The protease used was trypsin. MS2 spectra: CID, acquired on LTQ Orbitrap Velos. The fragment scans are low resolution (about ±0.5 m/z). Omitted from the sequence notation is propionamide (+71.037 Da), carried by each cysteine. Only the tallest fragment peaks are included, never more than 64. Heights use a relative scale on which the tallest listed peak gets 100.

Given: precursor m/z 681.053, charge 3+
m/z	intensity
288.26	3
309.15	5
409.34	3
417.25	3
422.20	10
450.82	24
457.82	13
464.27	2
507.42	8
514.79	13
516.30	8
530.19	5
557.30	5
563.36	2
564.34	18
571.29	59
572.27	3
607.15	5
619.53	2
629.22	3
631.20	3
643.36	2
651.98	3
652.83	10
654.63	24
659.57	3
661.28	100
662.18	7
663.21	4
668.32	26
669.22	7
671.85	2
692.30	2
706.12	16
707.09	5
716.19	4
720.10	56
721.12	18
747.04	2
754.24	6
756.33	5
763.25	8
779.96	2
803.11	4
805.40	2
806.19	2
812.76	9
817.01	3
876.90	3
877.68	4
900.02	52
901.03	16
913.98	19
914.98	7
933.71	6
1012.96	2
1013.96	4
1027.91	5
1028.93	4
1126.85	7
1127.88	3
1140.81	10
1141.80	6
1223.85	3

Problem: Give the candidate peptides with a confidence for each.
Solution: NHLVE(+14.02)IPPNLPSSLVELR
Confidence in the match: high

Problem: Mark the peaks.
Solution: y2 = 288.26; y3 = 417.25; y8^2 = 450.82; b8^2 = 457.82; b4 = 464.27; y9^2 = 507.42; b9^2 = 514.79; y4 = 516.30; y10^2 = 564.34; b10^2 = 571.29; b5 = 607.15; y5 = 629.22; y12-NH3^2 or y12-H2O^2 = 652.83; b12-H2O^2 or b12-NH3^2 = 654.63; y12^2 = 661.28; y6 = 716.19; b6 = 720.10; b6 M+1 = 721.12; b14^2 = 763.25; b15^2 = 812.76; y8 = 900.02; y8 M+1 = 901.03

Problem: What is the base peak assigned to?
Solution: The peak at m/z 661.28 comes from y12^2, that is, the last 12 residues (PPNLPSSLVELR), charge 2+.